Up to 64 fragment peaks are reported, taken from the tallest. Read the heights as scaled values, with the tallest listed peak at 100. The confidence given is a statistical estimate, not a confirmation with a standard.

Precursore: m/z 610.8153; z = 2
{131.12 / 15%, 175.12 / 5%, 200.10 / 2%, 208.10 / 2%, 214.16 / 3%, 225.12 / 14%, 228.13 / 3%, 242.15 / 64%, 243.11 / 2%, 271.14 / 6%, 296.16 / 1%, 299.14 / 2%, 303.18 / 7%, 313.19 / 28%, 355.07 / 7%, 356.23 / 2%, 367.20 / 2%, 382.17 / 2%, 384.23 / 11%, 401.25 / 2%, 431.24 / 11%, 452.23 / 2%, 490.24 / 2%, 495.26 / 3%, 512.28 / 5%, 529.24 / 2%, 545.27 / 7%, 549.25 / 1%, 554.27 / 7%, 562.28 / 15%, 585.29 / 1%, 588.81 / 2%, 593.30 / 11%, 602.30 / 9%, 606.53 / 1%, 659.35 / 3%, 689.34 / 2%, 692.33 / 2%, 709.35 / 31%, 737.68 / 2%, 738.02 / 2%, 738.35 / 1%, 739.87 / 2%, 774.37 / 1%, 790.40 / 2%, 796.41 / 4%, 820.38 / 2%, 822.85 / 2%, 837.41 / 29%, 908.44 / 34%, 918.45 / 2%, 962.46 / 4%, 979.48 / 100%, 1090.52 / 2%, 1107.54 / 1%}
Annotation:
- 175.12: y1 +R
- 303.18: y2 +Q
- 431.24: y3 +Q
- 562.28: y4 +M
- 709.35: y5 +F
- 837.41: y6 +Q
- 908.44: y7 +A
- 979.48: y8 +A
- 490.24: y8 2+
- 1107.54: y9 +Q
- 554.27: y9 2+
- 242.15: b2 +LQ
- 313.19: b3 +A
- 384.23: b4 +A
- 512.28: b5 +Q
- 659.35: b6 +F
- 790.40: b7 +M
- 918.45: b8 +Q
- 820.38: y6-NH3
- 962.46: y8-NH3
- 1090.52: y9-NH3
- 225.12: b2-NH3
- 296.16: b3-NH3
- 367.20: b4-NH3
- 495.26: b5-NH3
- 214.16: a2
- 356.23: a4
- 602.30: prec-NH3 2+
- 200.10: internal QA
- 271.14: internal QAA
Suggested sequence: LQAAQFMQQR
Assignment confidence: 99%
Modified residues: none | Theoretical neutral mass: 1219.6132 Da | Precursor error: +2.4 ppm | Bonds covered: 9 of 9 | Protein: Microphthalmia-associated transcription factor (MITF, O75030) | Location: 80-89 | Taxon: Homo sapiens

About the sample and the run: The sample originates from Homo sapiens. Proteins were subjected to digestion with trypsin. The data were collected using HCD fragmentation.